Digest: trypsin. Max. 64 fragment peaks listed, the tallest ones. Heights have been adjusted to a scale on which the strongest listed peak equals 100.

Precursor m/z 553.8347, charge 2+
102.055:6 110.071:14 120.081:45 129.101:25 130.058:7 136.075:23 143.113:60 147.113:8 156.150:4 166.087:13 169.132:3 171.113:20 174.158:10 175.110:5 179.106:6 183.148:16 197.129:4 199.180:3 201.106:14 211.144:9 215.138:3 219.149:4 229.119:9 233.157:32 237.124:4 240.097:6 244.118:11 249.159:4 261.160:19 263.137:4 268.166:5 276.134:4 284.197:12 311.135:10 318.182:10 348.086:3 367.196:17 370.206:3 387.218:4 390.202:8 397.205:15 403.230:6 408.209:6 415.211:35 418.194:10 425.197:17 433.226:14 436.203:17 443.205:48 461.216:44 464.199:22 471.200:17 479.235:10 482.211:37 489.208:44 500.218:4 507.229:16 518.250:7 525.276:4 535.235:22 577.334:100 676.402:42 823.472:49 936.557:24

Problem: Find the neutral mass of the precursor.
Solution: Result 1105.655 Da; calc: (m/z − 1.00728) × 2.

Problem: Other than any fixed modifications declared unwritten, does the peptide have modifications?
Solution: Negative.

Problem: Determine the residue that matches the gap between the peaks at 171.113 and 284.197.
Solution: A residue mass of 113.084, that of leucine or isoleucine (L/I), matches the observed gap of 113.084.

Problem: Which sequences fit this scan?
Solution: GIIFVPLGYK
Estimated probability: 99%

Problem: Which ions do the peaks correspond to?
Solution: y1 at 147.113, y3 at 367.196, y5 at 577.334, y6 at 676.402, y7 at 823.472, y8 at 936.557, b2 at 171.113, b3 at 284.197, y1-H2O at 129.101, internal PLG at 268.166, immonium F at 120.081, immonium Y at 136.075

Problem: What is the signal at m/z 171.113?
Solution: The peak at m/z 171.113 is assigned to b2, which represents the first 2 residues (GI), charge 1+.

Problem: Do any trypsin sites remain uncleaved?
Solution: No missed sites.

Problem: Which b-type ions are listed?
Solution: b2 and b3.

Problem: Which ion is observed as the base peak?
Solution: The ion y5 accounts for m/z 577.334: the last 5 residues (PLGYK), charge 1+.